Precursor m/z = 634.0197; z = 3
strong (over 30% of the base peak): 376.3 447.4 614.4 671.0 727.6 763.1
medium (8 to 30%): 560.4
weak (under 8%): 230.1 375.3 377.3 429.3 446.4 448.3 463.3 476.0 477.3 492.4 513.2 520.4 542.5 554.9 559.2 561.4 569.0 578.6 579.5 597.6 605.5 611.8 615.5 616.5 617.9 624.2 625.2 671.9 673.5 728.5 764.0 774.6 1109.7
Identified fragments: 376.3 is y1, 447.4 is y2, 560.4 is y3, 673.5 is y4, 446.4 is y6++, 614.4 is b9++, 671.0 is b10++, 727.6 is b11++, 763.1 is b12++, 429.3 is y2-H2O, 377.3 is y1 isotope, 448.3 is y2 isotope, 561.4 is y3 isotope
Proposed peptides:
* [+229.1629]-IC[+57.0215]SYAQGM[+15.9949]ALLAK[+229.1629] [90%]
Modified residues: a TMT 6/10/11-plex tag on the N-terminus, carbamidomethylation on C2, oxidation on M8 and a TMT 6/10/11-plex tag on K13 | Chemical formula: C78[13C]8H144N18[15N]2O23S2 | Mass error: +0.5 ppm | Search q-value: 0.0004 | Precursor neutral mass: 1899.037 Da | Residues whose order the peaks leave open: I1-G7, M8-A9

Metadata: Sampled organism(s): Synechococcus elongatus PCC 7942 = FACHB-805. Peptides were produced with trypsin as the protease. Peptides were fragmented with CID and the spectra were recorded on Orbitrap Fusion Lumos. Fragment masses are of low resolution, good to about 0.5 m/z.